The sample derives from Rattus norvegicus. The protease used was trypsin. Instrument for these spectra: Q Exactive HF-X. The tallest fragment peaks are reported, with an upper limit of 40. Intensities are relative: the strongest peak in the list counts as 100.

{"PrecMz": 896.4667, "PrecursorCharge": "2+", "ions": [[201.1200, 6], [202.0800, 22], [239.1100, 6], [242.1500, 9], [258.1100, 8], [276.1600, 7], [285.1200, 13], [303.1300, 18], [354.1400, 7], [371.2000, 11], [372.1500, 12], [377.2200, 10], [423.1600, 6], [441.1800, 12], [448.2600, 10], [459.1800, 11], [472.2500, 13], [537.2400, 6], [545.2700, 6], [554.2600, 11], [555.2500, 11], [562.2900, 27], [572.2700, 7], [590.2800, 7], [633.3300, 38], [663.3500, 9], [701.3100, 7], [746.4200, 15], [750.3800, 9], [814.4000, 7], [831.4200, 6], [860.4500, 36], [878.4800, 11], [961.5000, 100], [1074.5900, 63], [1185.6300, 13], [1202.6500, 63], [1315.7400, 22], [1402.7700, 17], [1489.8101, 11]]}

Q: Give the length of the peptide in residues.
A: Residue count: 17.

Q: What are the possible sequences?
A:
- SNTSSLQITNIANATTR, very high

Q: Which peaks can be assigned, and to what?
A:
- b2, 202.0800
- LQ internal, 242.1500
- b3-H2O, 285.1200
- b3, 303.1300
- b4-H2O, 372.1500
- y3, 377.2200
- y4, 448.2600
- b5-H2O, 459.1800
- y9-H2O^2, 472.2500
- y5-NH3, 545.2700
- y5, 562.2900
- b6-H2O, 572.2700
- b6, 590.2800
- y6, 633.3300
- b7-NH3, 701.3100
- y7, 746.4200
- b8-NH3, 814.4000
- b8, 831.4200
- y8, 860.4500
- y9, 961.5000
- y10, 1074.5900
- y11-NH3, 1185.6300
- y11, 1202.6500
- y12, 1315.7400
- y13, 1402.7700
- y14, 1489.8101

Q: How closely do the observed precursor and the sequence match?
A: The calculated value is m/z 896.4634, and the resulting error is +3.7 ppm.